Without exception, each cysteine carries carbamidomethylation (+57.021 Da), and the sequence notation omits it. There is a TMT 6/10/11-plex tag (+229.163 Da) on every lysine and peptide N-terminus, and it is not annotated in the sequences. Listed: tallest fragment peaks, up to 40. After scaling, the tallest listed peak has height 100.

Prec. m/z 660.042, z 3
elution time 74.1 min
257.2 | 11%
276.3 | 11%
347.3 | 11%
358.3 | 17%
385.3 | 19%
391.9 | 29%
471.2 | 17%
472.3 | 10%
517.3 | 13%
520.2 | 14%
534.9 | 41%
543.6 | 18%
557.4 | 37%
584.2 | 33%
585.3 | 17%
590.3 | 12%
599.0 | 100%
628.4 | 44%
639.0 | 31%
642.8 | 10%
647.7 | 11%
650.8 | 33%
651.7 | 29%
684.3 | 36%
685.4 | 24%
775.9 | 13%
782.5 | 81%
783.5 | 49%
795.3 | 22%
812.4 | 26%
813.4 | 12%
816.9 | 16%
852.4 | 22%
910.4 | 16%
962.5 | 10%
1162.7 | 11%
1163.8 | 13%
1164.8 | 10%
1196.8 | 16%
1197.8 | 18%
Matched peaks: 276.3 y2+; 347.3 y3+; 782.5 y7+; 391.9 y7++; 910.4 y8+; 520.2 y9++; 584.2 y10++; 358.3 b1+; 684.3 b4+; 812.4 b5+; 534.9 b7++; 1196.8 b8+; 599.0 b8++; 816.9 b12++; 852.4 b13++; 557.4 y5+ or a3+; 647.7 y11++ or b9++; 783.5 y7+ isotope; 813.4 b5+ isotope
Match: QNLVQQQQPQPLATR
P(correct): 0.99
Modifications: only the fixed ones; Chemical formula: C82[13C]4H145N26[15N]O26; Matched intensity: 60%; Backbone bonds with an ion: 8 of 14; Species: Paratrimastix pyriformis; Observed mass: 1977.104 Da; Order not fixed by the main ion series: N2-V4, P9-L12, T14-R15

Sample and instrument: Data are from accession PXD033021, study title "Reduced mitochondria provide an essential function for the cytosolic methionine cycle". The sample was sourced from Paratrimastix pyriformis. Sample conditions: material: cells; tmt channels: differential centrifugation subcellular fractions (LOPIT). The protease here was trypsin. Measured on Orbitrap Fusion (CID). Fragment masses are of low resolution, good to about 0.5 m/z.